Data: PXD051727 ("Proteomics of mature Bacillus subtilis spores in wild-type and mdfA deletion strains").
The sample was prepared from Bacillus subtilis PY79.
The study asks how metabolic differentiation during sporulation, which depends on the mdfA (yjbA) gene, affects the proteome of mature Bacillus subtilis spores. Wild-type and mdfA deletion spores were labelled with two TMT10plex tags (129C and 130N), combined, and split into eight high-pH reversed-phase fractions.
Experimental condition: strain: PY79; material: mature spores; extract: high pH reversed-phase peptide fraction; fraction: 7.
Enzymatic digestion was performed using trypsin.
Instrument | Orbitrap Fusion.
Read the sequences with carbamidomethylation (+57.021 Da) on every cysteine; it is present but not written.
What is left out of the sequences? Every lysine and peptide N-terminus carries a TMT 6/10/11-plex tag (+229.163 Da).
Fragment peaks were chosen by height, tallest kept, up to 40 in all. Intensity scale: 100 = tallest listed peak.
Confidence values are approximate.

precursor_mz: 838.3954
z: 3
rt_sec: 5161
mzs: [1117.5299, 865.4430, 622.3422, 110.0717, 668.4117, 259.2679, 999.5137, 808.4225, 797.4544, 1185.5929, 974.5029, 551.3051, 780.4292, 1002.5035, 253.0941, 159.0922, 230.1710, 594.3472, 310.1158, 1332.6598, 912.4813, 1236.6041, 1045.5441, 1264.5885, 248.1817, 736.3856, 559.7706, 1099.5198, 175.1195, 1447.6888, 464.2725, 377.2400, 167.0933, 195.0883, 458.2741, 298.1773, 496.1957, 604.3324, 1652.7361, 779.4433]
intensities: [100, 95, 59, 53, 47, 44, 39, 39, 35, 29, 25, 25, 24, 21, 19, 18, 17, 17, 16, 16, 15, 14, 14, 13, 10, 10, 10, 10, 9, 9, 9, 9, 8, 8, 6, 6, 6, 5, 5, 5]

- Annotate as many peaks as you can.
  imm. H 110.0717; imm. W 159.0922; internal GH-CO 167.0933; y1 175.1195; internal GH 195.0883; intact tag 230.1710; internal HD 253.0941; internal PIS 298.1773; internal GHD 310.1158; b1 377.2400; y4-CH4SO 458.2741; b2 464.2725; internal WGHD 496.1957; b3 551.3051; a4 594.3472; b4-H2O 604.3324; b4 622.3422; y6-CH4SO 668.4117; a5 780.4292; y7-CH4SO 797.4544; b5 808.4225; b6 865.4430; y8-CH4SO 912.4813; a7 974.5029; y9-CH4SO 999.5137; b7 1002.5035; b8-H2O 1099.5198; b8 1117.5299; y10-CH4SO 1185.5929; a9 1236.6041; b9 1264.5885; y11-CH4SO 1332.6598; y12-CH4SO 1447.6888; b12 1652.7361

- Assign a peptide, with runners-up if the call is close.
  FSSAWGHDFWSDEPISIM[Oxidation]R
Confidence: 0.99

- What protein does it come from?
  Uncharacterized FAD-linked oxidoreductase YvdP (yvdP, O06997), residues 308 to 326.

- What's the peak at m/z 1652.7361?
  The ion b12 gives the peak at m/z 1652.7361; it corresponds to the first 12 residues (FSSAWGHDFWSD), charge 1+.

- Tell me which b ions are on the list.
  b1, b2, b3, b4, b5, b6, b7, b8, b9 and b12.